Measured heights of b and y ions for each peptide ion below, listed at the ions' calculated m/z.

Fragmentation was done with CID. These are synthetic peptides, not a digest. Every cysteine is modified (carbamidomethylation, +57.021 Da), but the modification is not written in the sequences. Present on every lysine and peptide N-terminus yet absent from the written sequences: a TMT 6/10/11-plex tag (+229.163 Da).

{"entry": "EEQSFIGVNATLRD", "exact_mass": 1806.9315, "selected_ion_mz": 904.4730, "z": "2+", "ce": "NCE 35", "ms2": {"290.1459": [1, "y(2)"],"359.2128": [20, "b(1)"],"403.2299": [2, "y(3)"],"488.2554": [30, "b(2)"],"504.2776": [5, "y(4)"],"553.3036": [1, "y(10)++"],"575.3148": [28, "y(5)"],"616.3140": [23, "b(3)"],"660.8489": [1, "y(12)++"],"689.3577": [16, "y(6)"],"703.3460": [29, "b(4)"],"725.3702": [2, "y(13)++"],"788.4261": [10, "y(7)"],"837.9543": [100, "b(13)++"],"845.4476": [50, "y(8)"],"850.4144": [52, "b(5)"],"958.5316": [22, "y(9)"],"963.4985": [47, "b(6)"],"1020.5200": [34, "b(7)"],"1105.6000": [19, "y(10)"],"1119.5884": [33, "b(8)"],"1192.6321": [27, "y(11)"],"1233.6312": [16, "b(9)"],"1304.6685": [14, "b(10)"],"1320.6907": [20, "y(12)"],"1405.7161": [4, "b(11)"],"1449.7333": [15, "y(13)"],"1518.8002": [3, "b(12)"]}}

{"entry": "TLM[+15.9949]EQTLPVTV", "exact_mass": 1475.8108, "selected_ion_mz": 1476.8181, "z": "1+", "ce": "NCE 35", "ms2": {"444.3019": [1, "b(2)"],"591.3373": [1, "b(3)"],"720.3799": [4, "b(4)"],"848.4385": [8, "b(5)"],"949.4862": [27, "b(6)"],"1062.5703": [100, "b(7)"],"1159.6230": [3, "b(8)"],"1258.6914": [26, "b(9)"],"1359.7391": [14, "b(10)"]}}

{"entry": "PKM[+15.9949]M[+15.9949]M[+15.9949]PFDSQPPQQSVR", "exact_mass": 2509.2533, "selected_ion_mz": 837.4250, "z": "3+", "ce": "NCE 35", "ms2": {"406.2247": [28, "y(7)++"],"489.2780": [6, "y(4)"],"563.2972": [6, "b(5)++"],"685.3578": [11, "b(7)++"],"693.3441": [11, "y(12)++"],"714.3893": [11, "y(6)"],"742.8712": [44, "b(8)++"],"766.8618": [6, "y(13)++"],"786.3873": [78, "b(9)++"],"811.4421": [100, "y(7)"],"850.4166": [22, "b(10)++"],"939.5007": [6, "y(8)"],"1011.4986": [6, "b(13)++"],"1026.5327": [78, "y(9)"],"1141.5596": [11, "y(10)"],"1385.6808": [11, "y(12)"]}}

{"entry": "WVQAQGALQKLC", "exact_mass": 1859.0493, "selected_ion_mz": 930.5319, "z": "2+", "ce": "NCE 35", "ms2": {"416.2495": [21, "b(1)"],"481.2887": [1, "y(6)++"],"515.3179": [18, "b(2)"],"609.3473": [2, "y(9)++"],"643.3765": [27, "b(3)"],"649.3904": [13, "y(3)"],"673.3766": [5, "y(10)++"],"714.4136": [27, "b(4)"],"722.9108": [5, "y(11)++"],"777.4490": [14, "y(4)"],"784.9693": [53, "b(10)++"],"841.5114": [100, "b(11)++"],"842.4722": [31, "b(5)"],"890.5331": [32, "y(5)"],"899.4937": [80, "b(6)"],"961.5702": [7, "y(6)"],"970.5308": [15, "b(7)"],"1018.5917": [34, "y(7)"],"1083.6149": [12, "b(8)"],"1146.6503": [11, "y(8)"],"1211.6735": [11, "b(9)"],"1217.6874": [19, "y(9)"],"1345.7460": [21, "y(10)"],"1444.8143": [17, "y(11)"]}}

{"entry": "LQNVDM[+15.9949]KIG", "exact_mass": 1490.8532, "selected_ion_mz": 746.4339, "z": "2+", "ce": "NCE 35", "ms2": {"343.2543": [16, "b(1)"],"471.3128": [14, "b(2)"],"546.3813": [6, "y(3)"],"575.3104": [2, "y(8)++"],"585.3558": [10, "b(3)"],"652.3759": [17, "b(7)++"],"684.4242": [14, "b(4)"],"693.4167": [56, "y(4)"],"708.9179": [66, "b(8)++"],"799.4511": [100, "b(5)"],"808.4436": [10, "y(5)"],"907.5120": [4, "y(6)"],"946.4865": [3, "b(6)"],"1021.5549": [9, "y(7)"],"1149.6135": [8, "y(8)"]}}